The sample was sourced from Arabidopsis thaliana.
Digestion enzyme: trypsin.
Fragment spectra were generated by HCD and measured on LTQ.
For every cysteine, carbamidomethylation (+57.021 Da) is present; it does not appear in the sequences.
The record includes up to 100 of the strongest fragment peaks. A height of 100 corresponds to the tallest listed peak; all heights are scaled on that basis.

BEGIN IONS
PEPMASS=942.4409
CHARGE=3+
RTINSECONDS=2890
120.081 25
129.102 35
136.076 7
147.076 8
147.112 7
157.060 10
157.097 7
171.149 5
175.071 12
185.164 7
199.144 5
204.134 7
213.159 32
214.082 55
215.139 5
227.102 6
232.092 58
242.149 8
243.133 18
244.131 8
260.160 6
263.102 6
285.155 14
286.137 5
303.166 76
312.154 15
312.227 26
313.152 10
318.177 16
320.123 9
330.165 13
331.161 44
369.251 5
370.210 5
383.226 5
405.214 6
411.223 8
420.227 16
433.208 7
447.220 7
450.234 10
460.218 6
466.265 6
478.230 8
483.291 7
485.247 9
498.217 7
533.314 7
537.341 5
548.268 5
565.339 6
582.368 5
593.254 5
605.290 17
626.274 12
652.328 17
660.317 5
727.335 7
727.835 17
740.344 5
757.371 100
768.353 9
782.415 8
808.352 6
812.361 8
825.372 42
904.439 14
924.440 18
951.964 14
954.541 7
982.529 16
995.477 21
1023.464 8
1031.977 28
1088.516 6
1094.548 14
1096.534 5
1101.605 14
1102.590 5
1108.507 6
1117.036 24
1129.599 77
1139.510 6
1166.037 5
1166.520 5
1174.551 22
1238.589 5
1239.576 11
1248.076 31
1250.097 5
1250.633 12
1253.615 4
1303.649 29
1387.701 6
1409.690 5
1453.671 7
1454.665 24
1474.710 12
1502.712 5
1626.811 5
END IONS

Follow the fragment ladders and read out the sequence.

The precursor is at m/z 942.4409, its charge is 3+, and its neutral mass is 2824.301 Da.

y fragments, read from the C-terminus, starting with one water and one proton (19.018):
y1 147.112: +128.094 = K
y2 204.134: +57.022 = G
y3 318.177: +114.043 = N
y4 447.220: +129.043 = E
y5 548.268: +101.048 = T
y6 605.290: +57.022 = G
y7 768.353: +163.063 = Y
y8 825.372: +57.019 = G
y9 924.440: +99.068 = V
y10 995.477: +71.037 = A
y11 1094.548: +99.071 = V
y ion 1250.633: +156.085 = a mass that would fit R, or G + V
y ion 1387.701: +137.068 = H
y ion 1502.712: +115.011 = D
From the last y ion up to MH+: 1322.60 = residues left unassigned

The b series goes from the N-terminus, and its starting value is a proton (1.007):
b2 175.071: +174.064 = possibly S + S
b3 232.092: +57.021 = G
b4 331.161: +99.069 = V
b5 478.230: +147.069 = F
b6 593.254: +115.024 = D

Joining the ladders at b 593.254 and y 1502.712: 730.35 = residues left unassigned

These singly charged ions give only part of the sequence: <174.064>GVFD<730.35>DH<156.085>VAVGYGTENGK.

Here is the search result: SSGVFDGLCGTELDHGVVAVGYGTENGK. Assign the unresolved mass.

SS accounts for the 174.064 gap (calc. 174.064).
GLC[Carbamidomethyl]GTEL accounts for the 730.35 gap (calc. 730.332).
GV accounts for the 156.085 gap (calc. 156.090).
The whole peptide comes to 2824.297 Da, against 2824.301 measured.

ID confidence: 99%
Assignments: Imm-F = 120.081; y1-H2O+ = 129.102; Imm-Y = 136.076; a2+ = 147.076; y1+ = 147.112; b2-H2O+ = 157.060; internal-GV = 157.097; internal-VV-CO = 171.149; b2+ = 175.071; internal-VV = 199.144; y2+ = 204.134; b3-H2O+ = 214.082; internal-EL-CO = 215.139; b3+ = 232.092; internal-EL = 243.133; internal-SGV = 244.131; internal-FD = 263.102; internal-DGL = 286.137; a4+ = 303.166; b4-H2O+ = 313.152; y3+ = 318.177; internal-FDG = 320.123; b4+ = 331.161; internal-VVAV = 369.251; internal-FDGL = 433.208; y4+ = 447.220; a5+ = 450.234; b5-H2O+ = 460.218; b5+ = 478.230; y5+ = 548.268; b6+ = 593.254; y6+ = 605.290; y7+ = 768.353; y8-NH3+ = 808.352; y8+ = 825.372; y9+ = 924.440; y19++ = 951.964; y10+ = 995.477; y20-NH3++ = 1023.464; y20++ = 1031.977; y21++ = 1088.516; y11+ = 1094.548; y22-NH3++ = 1108.507; y22++ = 1117.036; y23-NH3++ = 1166.037; y23++ = 1174.551; y24-NH3++ = 1239.576; y24++ = 1248.076; y13+ = 1250.633; y14+ = 1387.701; y15+ = 1502.712